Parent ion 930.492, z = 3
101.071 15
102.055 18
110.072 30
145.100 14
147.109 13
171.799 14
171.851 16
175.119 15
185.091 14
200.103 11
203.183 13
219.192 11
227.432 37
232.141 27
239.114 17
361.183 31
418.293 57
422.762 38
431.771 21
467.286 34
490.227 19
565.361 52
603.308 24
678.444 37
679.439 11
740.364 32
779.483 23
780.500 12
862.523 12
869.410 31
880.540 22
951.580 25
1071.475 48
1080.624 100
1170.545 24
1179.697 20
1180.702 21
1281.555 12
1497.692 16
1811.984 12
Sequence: (itraq8)-IFLTTAEVIAQQVSDEHLEEGR, secure
Molecular formula: C115[13C]7H197N32[15N]O41; Calculated monoisotopic mass: 2788.4550 Da; Share of listed intensity explained: 72%; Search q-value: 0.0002; Observed mass: 2788.454 Da; Stretches of unproven order: A10-Q12, S14-D15
What each peak is: b7 = 1080.62; b1 = 418.29; b2 = 565.36; y9 = 1071.48; b3 = 678.44; y6 = 740.36; y3 = 361.18; y7 = 869.41; immonium H = 110.07; y2 = 232.14; b6 = 951.58; y10 = 1170.55; y5 = 603.31; b4 = 779.48; b5 = 880.54; b8 13C = 1180.70; b8 = 1179.70; y4 = 490.23; immonium E = 102.06; y13 = 1497.69; immonium Q = 101.07; y1 = 175.12; b5-H2O = 862.52; y11-NH3 = 1281.56; internal AQ = 200.10

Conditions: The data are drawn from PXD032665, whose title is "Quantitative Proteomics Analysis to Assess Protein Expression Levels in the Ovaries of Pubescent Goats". Sample origin: Capra hircus. Experimental condition: strain: Anhui white goat; material: ovary; itraq mix: prepubertal and pubertal ovaries. Proteolytic enzyme: trypsin. Note that the instrument was Q Exactive HF.